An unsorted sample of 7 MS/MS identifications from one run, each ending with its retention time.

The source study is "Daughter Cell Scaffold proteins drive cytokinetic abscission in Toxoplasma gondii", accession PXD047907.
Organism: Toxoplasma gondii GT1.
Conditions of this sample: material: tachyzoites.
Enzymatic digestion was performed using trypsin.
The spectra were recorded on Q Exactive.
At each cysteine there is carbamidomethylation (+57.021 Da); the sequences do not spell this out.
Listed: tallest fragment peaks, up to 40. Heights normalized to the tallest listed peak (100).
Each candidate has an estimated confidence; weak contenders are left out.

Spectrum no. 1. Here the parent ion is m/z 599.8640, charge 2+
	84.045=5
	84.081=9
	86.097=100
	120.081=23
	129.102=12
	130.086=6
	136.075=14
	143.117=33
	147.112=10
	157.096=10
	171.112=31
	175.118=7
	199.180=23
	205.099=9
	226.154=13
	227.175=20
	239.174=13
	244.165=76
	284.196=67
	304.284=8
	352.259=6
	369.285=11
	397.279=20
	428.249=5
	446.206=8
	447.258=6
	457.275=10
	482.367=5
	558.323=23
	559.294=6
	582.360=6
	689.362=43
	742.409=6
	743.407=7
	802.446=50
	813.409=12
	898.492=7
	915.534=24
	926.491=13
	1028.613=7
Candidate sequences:
1) GILLLMTGGVPK - very strong
Explained peaks: 84.081 -> imm(K-NH3), 86.097 -> imm(L/I), 129.102 -> y1-H2O+, 130.086 -> y1-NH3+, 143.117 -> a2+, 147.112 -> y1+, 157.096 -> int. GV, 171.112 -> b2+, 199.180 -> int. IL-CO, 226.154 -> y2-H2O+, 227.175 -> int. IL, 244.165 -> y2+, 284.196 -> b3+, 369.285 -> a4+, 397.279 -> b4+, 457.275 -> y5+, 558.323 -> y6+, 689.362 -> y7+, 802.446 -> y8+, 915.534 -> y9+, 1028.613 -> y10+
tR = 43.5 min

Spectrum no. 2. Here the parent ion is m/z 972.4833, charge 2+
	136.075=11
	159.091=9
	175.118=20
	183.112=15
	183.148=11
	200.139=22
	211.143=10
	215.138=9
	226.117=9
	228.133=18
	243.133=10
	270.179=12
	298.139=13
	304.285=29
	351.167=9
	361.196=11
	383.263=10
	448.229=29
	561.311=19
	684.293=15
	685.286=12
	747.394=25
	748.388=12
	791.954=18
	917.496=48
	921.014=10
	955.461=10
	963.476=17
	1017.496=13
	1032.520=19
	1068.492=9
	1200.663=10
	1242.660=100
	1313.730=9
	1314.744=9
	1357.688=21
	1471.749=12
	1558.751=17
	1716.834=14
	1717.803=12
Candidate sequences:
1) QVSASNDPLDGLWLSWR - very strong
Explained peaks: 159.091 -> imm(W), 175.118 -> y1+, 183.148 -> int. PL-CO, 200.139 -> a2+, 211.143 -> int. PL, 228.133 -> b2+, 298.139 -> b3-NH3+, 361.196 -> y2+, 448.229 -> y3+, 561.311 -> y4+, 684.293 -> b7-H2O+, 685.286 -> b7-NH3+, 747.394 -> y5+, 917.496 -> y7+, 963.476 -> precursor-H2O++, 1032.520 -> y8+, 1242.660 -> y10+, 1357.688 -> y11+, 1471.749 -> y12+, 1558.751 -> y13+, 1716.834 -> y15+
tR = 55.7 min

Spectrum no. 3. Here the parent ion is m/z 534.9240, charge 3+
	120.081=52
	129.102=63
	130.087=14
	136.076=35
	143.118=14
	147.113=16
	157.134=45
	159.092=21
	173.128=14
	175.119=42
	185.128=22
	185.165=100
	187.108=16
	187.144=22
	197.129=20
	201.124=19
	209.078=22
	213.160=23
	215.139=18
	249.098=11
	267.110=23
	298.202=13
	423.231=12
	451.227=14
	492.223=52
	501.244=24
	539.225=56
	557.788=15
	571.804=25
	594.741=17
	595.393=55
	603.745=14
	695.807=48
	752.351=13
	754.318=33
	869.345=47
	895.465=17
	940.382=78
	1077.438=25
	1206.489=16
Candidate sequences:
1) VIAIEHADFDGMER - very strong
Explained peaks: 120.081 -> imm(F), 157.134 -> int. IA-CO, 175.119 -> y1+, 185.128 -> int. IA, 185.165 -> a2+, 213.160 -> b2+, 249.098 -> int. EH-H2O, 267.110 -> int. EH, 451.227 -> int. AIEH, 492.223 -> y4+, 539.225 -> y9++, 594.741 -> y10-H2O++, 603.745 -> y10++, 695.807 -> y12++, 752.351 -> y13++, 754.318 -> y6+, 869.345 -> y7+, 940.382 -> y8+, 1077.438 -> y9+, 1206.489 -> y10+
tR = 33.9 min

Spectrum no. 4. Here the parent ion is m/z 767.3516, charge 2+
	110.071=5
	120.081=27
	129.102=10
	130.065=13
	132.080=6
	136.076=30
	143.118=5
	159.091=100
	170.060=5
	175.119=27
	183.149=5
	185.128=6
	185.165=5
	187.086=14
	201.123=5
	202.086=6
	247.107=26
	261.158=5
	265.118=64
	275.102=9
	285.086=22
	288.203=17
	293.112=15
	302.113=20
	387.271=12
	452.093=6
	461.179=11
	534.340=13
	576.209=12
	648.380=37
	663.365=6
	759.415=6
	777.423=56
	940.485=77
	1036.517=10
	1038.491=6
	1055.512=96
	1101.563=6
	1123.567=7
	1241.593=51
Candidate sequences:
1) EYWDYENFVIR - very strong
Explained peaks: 120.081 -> imm(F), 136.076 -> imm(Y), 159.091 -> imm(W), 175.119 -> y1+, 265.118 -> a2+, 275.102 -> b2-H2O+, 288.203 -> y2+, 293.112 -> b2+, 302.113 -> int. WD, 387.271 -> y3+, 461.179 -> b3-H2O+, 534.340 -> y4+, 576.209 -> b4-H2O+, 648.380 -> y5+, 759.415 -> y6-H2O+, 777.423 -> y6+, 940.485 -> y7+, 1038.491 -> y8-NH3+, 1055.512 -> y8+, 1241.593 -> y9+
tR = 48.8 min

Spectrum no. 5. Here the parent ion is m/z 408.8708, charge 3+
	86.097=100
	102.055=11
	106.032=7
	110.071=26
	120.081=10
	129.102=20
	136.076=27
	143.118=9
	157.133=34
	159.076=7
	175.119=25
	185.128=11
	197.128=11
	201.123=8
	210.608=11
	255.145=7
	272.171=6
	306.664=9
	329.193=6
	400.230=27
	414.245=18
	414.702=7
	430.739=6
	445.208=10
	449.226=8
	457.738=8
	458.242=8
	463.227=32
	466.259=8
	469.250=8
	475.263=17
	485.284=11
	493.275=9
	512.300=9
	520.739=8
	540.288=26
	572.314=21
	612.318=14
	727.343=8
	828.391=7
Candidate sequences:
1) ALDPTDHGVSGR - very strong
Explained peaks: 86.097 -> imm(L/I), 110.071 -> imm(H), 157.133 -> a2+, 175.119 -> y1+, 185.128 -> b2+, 306.664 -> y6++, 400.230 -> y4-H2O+, 414.702 -> y8++, 458.242 -> y5-NH3+, 463.227 -> y9++, 475.263 -> y5+, 520.739 -> y10++, 612.318 -> y6+, 727.343 -> y7+, 828.391 -> y8+
tR = 18.3 min

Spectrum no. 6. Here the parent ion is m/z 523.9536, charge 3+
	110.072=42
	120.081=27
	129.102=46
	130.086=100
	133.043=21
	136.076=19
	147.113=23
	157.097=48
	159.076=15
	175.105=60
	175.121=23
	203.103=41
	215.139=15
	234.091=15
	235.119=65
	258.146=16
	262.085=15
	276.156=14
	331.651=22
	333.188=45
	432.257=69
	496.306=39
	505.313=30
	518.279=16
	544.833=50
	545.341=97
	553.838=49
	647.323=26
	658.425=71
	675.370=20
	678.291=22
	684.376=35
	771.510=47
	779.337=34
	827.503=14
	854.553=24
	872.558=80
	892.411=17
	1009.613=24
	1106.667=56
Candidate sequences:
1) TTCTPHTLLLVASR - very strong
Explained peaks: 110.072 -> imm(H), 133.043 -> imm(C(cam)), 159.076 -> int. AS, 175.105 -> a2+, 175.121 -> y1+, 203.103 -> b2+, 215.139 -> int. TL, 234.091 -> int. TC-CO, 235.119 -> int. PH, 258.146 -> int. VAS, 262.085 -> int. TC, 333.188 -> y3+, 432.257 -> y4+, 496.306 -> y9-H2O++, 505.313 -> y9++, 518.279 -> precursor-NH3+++, 544.833 -> y10-H2O++, 545.341 -> y5+, 553.838 -> y10++, 658.425 -> y6+, 675.370 -> y12-H2O++, 684.376 -> y12++, 771.510 -> y7+, 854.553 -> y8-H2O+, 872.558 -> y8+, 1009.613 -> y9+, 1106.667 -> y10+
tR = 30.6 min

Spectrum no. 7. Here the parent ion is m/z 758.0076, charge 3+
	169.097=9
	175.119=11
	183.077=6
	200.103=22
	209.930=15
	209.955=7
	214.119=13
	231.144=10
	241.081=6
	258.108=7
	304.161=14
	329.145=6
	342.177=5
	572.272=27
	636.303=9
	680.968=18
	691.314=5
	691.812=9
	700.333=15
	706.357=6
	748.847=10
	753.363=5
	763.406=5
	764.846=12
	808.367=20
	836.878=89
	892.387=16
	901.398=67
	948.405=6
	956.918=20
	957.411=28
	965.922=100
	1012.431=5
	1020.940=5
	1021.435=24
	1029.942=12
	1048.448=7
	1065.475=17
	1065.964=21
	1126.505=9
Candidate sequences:
1) AAAQEEGSEQQPEEQAREER - very strong
Explained peaks: 175.119 -> y1+, 200.103 -> int. AQ, 214.119 -> b3+, 258.108 -> int. QE, 304.161 -> y2+, 329.145 -> int. AQE, 342.177 -> b4+, 572.272 -> y9++, 636.303 -> y10++, 691.812 -> y11-NH3++, 700.333 -> y11++, 764.846 -> y12++, 808.367 -> y13++, 836.878 -> y14++, 892.387 -> y15-H2O++, 901.398 -> y15++, 956.918 -> y16-H2O++, 957.411 -> y16-NH3++, 965.922 -> y16++, 1020.940 -> y17-H2O++, 1021.435 -> y17-NH3++, 1029.942 -> y17++, 1065.475 -> y18++, 1126.505 -> y9-NH3+
tR = 17.2 min